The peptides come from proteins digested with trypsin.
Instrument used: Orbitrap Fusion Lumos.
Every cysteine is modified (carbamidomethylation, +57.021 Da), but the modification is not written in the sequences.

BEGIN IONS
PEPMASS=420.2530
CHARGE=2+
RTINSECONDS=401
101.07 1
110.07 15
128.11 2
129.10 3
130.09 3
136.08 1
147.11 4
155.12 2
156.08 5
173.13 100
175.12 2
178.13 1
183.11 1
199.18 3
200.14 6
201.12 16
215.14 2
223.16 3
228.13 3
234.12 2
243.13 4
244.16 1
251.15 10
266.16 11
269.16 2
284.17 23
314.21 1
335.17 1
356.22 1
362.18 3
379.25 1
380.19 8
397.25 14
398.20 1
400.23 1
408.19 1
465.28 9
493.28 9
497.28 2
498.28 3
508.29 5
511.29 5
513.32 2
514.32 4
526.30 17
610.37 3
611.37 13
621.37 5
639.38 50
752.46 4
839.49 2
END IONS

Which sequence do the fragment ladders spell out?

With m/z 420.2530 and charge 2+, the precursor has a neutral mass of 838.491 Da.

Series: y; read from: C-terminus; start: water plus a proton (19.018):
y1 147.11: +128.09 = K
y2 284.17: +137.06 = H
y3 397.25: +113.08 = L/I
y4 526.30: +129.05 = E
y5 639.38: +113.08 = L/I
y6 752.46: +113.08 = L/I
Last y -> MH+ (whole peptide): 87.04 = S

The b series goes from the N-terminus, and its starting value is a proton (1.007):
b2 201.12: +200.11 = perhaps L/I + S, or T + V (order unknown)
b3 314.21: +113.09 = L/I

Matched peptide: SLLELHK. Calculated mass: 838.491 Da. Caveat: nothing in these steps tells L from I.

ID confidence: 99%
Ions assigned: 173.13: a2; 639.38: y5; 284.17: y2; 526.30: y4; 201.12: b2; 110.07: immonium H; 397.25: y3; 266.16: y2-H2O; 251.15: int LH; 493.28: int LELH; 380.19: int ELH; 508.29: y4-H2O; 621.37: y5-H2O; 147.11: y1; 243.13: int LE; 752.46: y6; 129.10: y1-H2O; 362.18: int ELH-H2O; 223.16: int LH-CO; 130.09: y1-NH3; 215.14: int LE-CO; 839.49: parent; 314.21: b3; 379.25: y3-H2O; 356.22: int LLE; 183.11: b2-H2O